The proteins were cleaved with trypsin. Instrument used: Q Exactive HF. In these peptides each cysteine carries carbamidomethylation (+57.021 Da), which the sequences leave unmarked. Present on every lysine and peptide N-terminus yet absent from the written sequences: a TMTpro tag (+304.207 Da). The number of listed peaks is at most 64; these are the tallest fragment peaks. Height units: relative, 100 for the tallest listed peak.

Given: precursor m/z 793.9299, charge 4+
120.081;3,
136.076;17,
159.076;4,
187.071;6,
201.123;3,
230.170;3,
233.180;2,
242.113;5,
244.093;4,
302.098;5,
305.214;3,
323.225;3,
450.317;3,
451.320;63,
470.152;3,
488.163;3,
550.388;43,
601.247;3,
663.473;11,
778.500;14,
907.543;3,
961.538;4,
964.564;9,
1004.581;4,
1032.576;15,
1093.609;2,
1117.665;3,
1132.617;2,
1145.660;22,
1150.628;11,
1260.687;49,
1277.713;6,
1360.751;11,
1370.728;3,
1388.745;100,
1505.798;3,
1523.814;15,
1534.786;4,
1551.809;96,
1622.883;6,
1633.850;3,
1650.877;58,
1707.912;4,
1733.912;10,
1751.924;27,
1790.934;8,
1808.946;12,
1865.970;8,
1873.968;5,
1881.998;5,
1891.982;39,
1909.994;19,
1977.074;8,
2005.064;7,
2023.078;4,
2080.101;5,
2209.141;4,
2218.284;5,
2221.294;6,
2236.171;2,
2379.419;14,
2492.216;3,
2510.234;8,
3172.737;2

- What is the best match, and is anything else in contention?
  RAEVSNAIDQYVTGTIGEGEDLVK
Confidence: 99%

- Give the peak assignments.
  136.076: immonium Y, 159.076: int TG, 187.071: int GE, 201.123: int VT, 244.093: int DQ, 302.098: int GED, 305.214: tag ion, 451.320: y1, 550.388: y2, 663.473: y3, 778.500: y4, 907.543: y5, 961.538: b6, 964.564: y6, 1004.581: a7, 1032.576: b7, 1093.609: y7, 1117.665: a8, 1132.617: y8-H2O, 1145.660: b8, 1150.628: y8, 1260.687: b9, 1360.751: a10, 1370.728: b10-H2O, 1388.745: b10, 1505.798: y12-NH3, 1523.814: a11, 1534.786: b11-NH3, 1551.809: b11, 1622.883: a12, 1633.850: b12-NH3, 1650.877: b12, 1733.912: b13-H2O, 1751.924: b13, 1790.934: b14-H2O, 1808.946: b14, 1881.998: a15, 1891.982: b15-H2O, 1909.994: b15, 2005.064: b16-H2O, 2023.078: b16, 2080.101: b17, 2209.141: b18, 2492.216: b21-H2O, 2510.234: b21

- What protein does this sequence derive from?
  Bifunctional purine biosynthesis protein ATIC (Atic, O35567), residues 484 to 507.

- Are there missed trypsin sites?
  The sequence shows 1: after R1.